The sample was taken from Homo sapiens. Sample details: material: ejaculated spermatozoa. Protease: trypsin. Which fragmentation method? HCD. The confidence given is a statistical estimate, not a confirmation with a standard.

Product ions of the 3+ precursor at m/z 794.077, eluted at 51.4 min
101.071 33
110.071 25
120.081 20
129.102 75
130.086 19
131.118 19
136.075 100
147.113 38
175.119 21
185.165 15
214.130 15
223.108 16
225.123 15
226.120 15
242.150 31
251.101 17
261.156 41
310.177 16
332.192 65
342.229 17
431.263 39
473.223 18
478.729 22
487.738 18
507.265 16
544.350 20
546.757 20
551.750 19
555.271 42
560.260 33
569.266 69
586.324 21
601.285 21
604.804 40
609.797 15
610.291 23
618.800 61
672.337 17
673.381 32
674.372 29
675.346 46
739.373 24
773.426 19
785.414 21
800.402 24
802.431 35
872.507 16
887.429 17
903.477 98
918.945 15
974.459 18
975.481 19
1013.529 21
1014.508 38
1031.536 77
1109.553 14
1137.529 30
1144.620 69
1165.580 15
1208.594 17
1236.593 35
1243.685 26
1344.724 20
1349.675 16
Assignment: GRKQ[+0.9840]GGSQSSYVLQTEELVANK
Reliability: leaning
Close rivals: GRKQGGSQ[+0.9840]SSYVLQTEELVANK (doubtful)
From protein: Semenogelin-1 (SEMG1, P04279)
Location: 184-205
Measured neutral mass: 2379.209 Da
Peak labels, taking the likeliest candidate: 101.071: Imm-Q | 129.102: y1-H2O | 130.086: y1-NH3 | 136.075: Imm-Y | 147.113: y1 | 214.130: b2 | 223.108: internal SY-CO | 242.150: internal LQ | 251.101: internal SY | 261.156: y2 | 332.192: y3 | 342.229: b3 | 431.263: y4 | 473.223: internal TEEL | 478.729: b10-H2O²⁺ | 487.738: b10²⁺ | 507.265: y9-H2O²⁺ | 544.350: y5 | 560.260: b11-H2O²⁺ | 569.266: b11²⁺ | 609.797: b12-H2O²⁺ | 610.291: b12-NH3²⁺ | 618.800: b12²⁺ | 672.337: b7 | 673.381: y6 | 675.346: b13²⁺ | 739.373: b14²⁺ | 785.414: y7-NH3 | 800.402: b8 | 802.431: y7 | 887.429: b9 | 903.477: y8 | 918.945: b17²⁺ | 974.459: b10 | 975.481: b18²⁺ | 1013.529: y9-H2O | 1014.508: y9-NH3 | 1031.536: y9 | 1137.529: b11 | 1144.620: y10 | 1208.594: a12 | 1236.593: b12 | 1243.685: y11 | 1349.675: b13